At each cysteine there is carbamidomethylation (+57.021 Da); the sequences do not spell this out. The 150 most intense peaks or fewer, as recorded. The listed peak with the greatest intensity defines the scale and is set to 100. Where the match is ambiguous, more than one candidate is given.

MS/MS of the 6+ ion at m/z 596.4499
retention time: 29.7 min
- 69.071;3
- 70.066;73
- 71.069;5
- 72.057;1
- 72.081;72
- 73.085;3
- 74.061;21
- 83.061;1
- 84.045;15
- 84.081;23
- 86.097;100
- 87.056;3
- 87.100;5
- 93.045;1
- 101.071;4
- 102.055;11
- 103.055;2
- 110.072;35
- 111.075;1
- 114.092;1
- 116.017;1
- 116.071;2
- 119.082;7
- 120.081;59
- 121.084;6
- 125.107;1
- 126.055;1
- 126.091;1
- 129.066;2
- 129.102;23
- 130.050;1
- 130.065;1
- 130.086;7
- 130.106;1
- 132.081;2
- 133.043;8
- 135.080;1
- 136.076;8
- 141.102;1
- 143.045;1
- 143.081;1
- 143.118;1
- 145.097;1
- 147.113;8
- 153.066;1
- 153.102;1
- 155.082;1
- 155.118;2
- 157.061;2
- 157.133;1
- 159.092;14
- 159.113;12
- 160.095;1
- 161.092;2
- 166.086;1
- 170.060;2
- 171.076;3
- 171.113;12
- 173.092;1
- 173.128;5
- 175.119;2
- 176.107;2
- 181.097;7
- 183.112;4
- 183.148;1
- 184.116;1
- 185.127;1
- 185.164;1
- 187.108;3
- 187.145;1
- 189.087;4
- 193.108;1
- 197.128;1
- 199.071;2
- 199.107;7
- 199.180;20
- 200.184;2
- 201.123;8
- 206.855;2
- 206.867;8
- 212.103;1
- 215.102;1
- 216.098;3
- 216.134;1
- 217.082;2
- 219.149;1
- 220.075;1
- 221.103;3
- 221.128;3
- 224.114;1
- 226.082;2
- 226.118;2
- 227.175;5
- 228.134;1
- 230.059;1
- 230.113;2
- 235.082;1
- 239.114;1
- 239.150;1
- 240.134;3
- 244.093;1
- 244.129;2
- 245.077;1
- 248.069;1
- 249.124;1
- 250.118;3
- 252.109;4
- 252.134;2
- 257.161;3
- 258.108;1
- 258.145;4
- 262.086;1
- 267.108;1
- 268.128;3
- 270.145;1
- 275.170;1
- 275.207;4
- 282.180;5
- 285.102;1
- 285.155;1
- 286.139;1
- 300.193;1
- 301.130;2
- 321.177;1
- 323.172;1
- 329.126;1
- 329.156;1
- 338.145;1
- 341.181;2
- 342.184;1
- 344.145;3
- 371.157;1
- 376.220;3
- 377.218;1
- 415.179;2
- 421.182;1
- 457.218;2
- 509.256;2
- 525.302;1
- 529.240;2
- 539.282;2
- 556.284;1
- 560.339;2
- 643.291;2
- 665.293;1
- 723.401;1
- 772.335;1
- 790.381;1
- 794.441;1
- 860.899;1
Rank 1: LSVPTSEWQRGDVFTCSVM(ox)HEALHNHYTQK [0.60]
Measured neutral mass: 3572.656 Da
Explained peaks: y1 147.113, y1 2+ 74.061, y2 275.170, y3 376.220, y4 539.282, y4 2+ 270.145, y5 3+ 226.118, y6 790.381, y9 2+ 556.284, b2 201.123, b3 300.193, y1-H2O 129.102, y1-NH3 130.086, y2-H2O 257.161, y2-NH3 258.145, b2-H2O 183.112, b3-H2O 282.180, a2 173.128, internal AL-CO 157.133, internal SV-CO 159.113, internal TS-CO 161.092, internal TS-H2O 171.076, internal PT-CO 171.113, internal PT-H2O 181.097, internal AL 185.127, internal SV 187.108, internal TS 189.087, internal VP 197.128, internal SE-H2O 199.071, internal PT 199.107, internal TQ-H2O 212.103, internal DV 215.102, internal SE 217.082, internal CS-CO 220.075, internal FT-CO 221.128, internal HN-CO 224.114, internal CS-H2O 230.059, internal TQ 230.113, internal HE-CO 239.114, internal CS 248.069, internal FT 249.124, internal HN 252.109, internal TC 262.086, internal HE 267.108, internal PTS-H2O 268.128, internal M(ox)H 285.102, internal PTS 286.139, internal HY 301.130, internal RGD 329.156, internal HEA 338.145, internal PTSE 415.179, internal QRGD 457.218, imm. P 70.066, imm. V 72.081, imm. E-H2O 84.045, imm. K-NH3 84.081, imm. L/I 86.097, imm. N 87.056, imm. Q 101.071, imm. E 102.055, imm. H 110.072, imm. F 120.081, imm. C(cam) 133.043, imm. Y 136.076, imm. W 159.092, imm. P iso1 71.069, imm. V iso1 73.085, imm. L/I iso1 87.100, imm. H iso1 111.075, imm. F iso1 121.084, imm. W iso1 160.095, b2-H2O iso1 184.116

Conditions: This one is from Mus musculus. The study asks how the NLRP3 inflammasome is regulated, focusing on tyrosine phosphorylation of NLRP3 by the Src family kinase Lyn after inflammasome stimulation. Mass spectrometry was used to map phosphorylation sites on NLRP3, identifying Tyr918. Only one run is deposited, apparently from ATP-stimulated material. Digestion was done with trypsin. The experiment used Q Exactive HF as its mass spectrometer.